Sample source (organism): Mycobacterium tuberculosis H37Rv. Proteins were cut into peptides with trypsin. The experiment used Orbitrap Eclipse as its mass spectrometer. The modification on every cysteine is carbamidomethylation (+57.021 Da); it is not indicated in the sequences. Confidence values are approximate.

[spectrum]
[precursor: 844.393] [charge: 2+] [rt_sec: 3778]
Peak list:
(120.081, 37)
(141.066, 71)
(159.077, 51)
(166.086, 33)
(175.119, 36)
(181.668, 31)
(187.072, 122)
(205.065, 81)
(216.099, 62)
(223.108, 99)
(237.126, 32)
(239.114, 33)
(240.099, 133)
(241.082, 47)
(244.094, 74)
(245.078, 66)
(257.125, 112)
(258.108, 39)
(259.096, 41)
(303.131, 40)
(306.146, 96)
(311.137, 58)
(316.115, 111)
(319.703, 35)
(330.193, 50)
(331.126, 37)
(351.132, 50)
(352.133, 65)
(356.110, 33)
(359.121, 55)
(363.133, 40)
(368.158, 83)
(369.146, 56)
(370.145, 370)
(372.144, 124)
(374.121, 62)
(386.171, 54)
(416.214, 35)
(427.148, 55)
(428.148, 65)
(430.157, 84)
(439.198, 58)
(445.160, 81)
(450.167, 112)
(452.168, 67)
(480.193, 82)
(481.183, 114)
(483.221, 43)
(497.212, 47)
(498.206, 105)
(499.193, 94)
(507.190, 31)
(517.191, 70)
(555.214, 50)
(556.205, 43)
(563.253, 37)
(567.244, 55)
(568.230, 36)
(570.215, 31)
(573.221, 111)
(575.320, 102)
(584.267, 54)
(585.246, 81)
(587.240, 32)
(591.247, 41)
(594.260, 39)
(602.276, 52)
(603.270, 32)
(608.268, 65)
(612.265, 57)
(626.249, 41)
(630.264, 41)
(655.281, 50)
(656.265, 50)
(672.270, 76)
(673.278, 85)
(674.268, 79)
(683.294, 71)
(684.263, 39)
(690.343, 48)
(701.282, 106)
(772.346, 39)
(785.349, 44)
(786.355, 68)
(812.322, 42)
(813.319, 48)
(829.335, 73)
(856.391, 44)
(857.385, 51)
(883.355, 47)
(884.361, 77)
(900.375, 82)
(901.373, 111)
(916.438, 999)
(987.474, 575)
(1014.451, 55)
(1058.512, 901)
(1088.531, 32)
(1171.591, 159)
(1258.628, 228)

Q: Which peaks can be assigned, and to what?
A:
y8 916.438
y10 1058.512
y9 987.474
y12 1258.628
y11 1171.591
b2 187.072
y5 575.320
b5 430.157
b3 244.094
b8-H2O 683.294
b6 517.191
internal-ED 245.078
internal-EDE 374.121
a3 216.099
b7-H2O 612.265
internal-DGGE 359.121
a2 159.077
y6 690.343
b9 772.346
internal-GGES 331.126
y1 175.119
internal-EDE-H2O 356.110

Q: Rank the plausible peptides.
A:
1. ADGGESIAAPEDELASR	99%

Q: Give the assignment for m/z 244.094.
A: The peak at m/z 244.094 comes from b3, that is, the first 3 residues (ADG), charge 1+.

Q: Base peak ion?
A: The peak at m/z 916.438 is the ion y8, which here means the last 8 residues (PEDELASR), charge 1+.